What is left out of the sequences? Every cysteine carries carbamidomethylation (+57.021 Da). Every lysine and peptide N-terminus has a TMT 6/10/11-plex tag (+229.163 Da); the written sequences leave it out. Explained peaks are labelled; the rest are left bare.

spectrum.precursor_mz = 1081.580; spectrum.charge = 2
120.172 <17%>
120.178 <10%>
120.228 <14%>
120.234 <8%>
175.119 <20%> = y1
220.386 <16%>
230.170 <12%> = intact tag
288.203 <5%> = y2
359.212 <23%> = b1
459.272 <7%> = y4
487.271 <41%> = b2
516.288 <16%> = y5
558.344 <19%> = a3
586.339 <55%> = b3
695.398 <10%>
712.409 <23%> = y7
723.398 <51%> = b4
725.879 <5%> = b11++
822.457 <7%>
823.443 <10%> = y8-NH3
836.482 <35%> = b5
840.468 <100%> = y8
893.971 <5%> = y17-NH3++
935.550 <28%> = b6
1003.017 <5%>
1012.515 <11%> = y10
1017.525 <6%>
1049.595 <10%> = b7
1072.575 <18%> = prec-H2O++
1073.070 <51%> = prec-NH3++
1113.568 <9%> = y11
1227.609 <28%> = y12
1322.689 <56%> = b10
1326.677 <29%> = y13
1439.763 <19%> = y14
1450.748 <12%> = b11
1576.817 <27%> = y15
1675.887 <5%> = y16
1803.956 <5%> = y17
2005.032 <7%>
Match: EQVHLVNTGDQPVGGNLR
Est. probability: 0.99
Mods: only the fixed ones | Formula: C89[13C]4H153N28[15N]O30 | Calculated mass: 2161.1443 Da | Share of listed intensity explained: 88% | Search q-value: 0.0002 | Measured neutral mass: 2161.145 Da

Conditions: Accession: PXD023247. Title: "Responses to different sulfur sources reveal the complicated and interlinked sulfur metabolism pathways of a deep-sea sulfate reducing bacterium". This one is from Oceanidesulfovibrio marinus. Sample conditions: run type: fraction series; strain: CS1; material: cells. The digest was prepared with trypsin. Note that the data were acquired on Q Exactive Plus with HCD fragmentation.